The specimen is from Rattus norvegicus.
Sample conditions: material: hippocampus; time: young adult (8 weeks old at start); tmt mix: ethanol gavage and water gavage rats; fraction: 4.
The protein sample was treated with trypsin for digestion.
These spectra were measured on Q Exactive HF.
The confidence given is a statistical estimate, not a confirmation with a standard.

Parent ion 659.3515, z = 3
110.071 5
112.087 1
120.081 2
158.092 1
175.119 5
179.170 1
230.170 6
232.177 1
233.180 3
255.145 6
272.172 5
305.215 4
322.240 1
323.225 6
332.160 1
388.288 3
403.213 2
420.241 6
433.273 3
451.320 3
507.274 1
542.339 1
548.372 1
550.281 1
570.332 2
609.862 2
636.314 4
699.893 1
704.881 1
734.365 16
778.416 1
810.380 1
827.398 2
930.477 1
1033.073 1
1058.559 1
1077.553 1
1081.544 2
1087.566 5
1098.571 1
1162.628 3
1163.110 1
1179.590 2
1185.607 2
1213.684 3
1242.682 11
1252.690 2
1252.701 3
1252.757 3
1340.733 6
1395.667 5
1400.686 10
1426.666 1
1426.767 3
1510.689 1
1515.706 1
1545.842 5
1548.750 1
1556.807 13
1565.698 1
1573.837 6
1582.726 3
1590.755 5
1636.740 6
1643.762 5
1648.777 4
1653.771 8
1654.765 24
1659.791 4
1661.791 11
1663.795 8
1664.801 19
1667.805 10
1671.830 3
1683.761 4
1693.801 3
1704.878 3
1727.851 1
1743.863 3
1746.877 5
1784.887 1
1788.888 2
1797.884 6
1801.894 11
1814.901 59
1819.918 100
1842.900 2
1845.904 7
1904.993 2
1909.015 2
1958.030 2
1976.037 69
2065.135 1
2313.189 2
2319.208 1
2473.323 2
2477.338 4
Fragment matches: y(1)+ 175.119, y(2)+ 272.172, y(3)+ 403.213, y(4)+ 550.281, y(6)+ 734.365, y(9)+ 1340.733, y(11)+ 1556.807, b(1)+ 420.241, b(2)+ 507.274, b(3)+ 636.314, b(5)+ 810.380, b(6)+ 1242.682, b(8)+ 1426.767, b(9)+ 1573.837, b(10)+ 1704.878, y(1)-NH3+ 158.092, y(2)-NH3+ 255.145, b(8)-H2O++ 704.881, b(9)-H2O++ 778.416, a(9)+ 1545.842, precursor+ 1976.037, imm R-NH3 112.087, imm F 120.081, whole tag 305.215
Sequences that fit:
1. [+304.2071]-DSESSK[+304.2071]PSFMPR (very strong, 99%)
Theoretical neutral mass: 1975.0330 Da; Precursor mass error: -0.2 ppm; Explained intensity: 29%; Bonds covered: 9 of 11; From protein: E3 ubiquitin-protein ligase HECTD3 (Hectd3, F1LVZ9); Protein positions: 462-473; Observed mass: 1975.033 Da; Order not shown by the fragments: P7-S8